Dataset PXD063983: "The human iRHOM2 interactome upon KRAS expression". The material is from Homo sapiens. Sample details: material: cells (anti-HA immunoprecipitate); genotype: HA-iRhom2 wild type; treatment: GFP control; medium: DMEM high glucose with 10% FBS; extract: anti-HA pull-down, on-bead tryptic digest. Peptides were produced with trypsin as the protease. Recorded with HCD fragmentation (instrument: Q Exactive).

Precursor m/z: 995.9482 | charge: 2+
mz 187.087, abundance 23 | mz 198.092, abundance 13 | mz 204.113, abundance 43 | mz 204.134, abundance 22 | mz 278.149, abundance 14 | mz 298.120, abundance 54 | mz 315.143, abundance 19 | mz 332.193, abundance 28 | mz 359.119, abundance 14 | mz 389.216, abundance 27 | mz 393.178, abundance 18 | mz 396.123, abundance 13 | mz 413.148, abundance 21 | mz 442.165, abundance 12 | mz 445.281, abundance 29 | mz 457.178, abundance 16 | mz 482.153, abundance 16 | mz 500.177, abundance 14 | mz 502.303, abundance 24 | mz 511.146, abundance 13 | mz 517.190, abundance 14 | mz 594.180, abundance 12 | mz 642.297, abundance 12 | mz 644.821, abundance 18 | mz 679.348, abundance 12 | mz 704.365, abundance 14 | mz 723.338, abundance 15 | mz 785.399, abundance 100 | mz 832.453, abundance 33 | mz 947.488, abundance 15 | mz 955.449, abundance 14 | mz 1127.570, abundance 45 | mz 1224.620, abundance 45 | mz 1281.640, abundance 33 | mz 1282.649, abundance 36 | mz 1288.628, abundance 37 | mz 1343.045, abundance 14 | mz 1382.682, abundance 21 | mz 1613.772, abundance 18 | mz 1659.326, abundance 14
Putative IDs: none found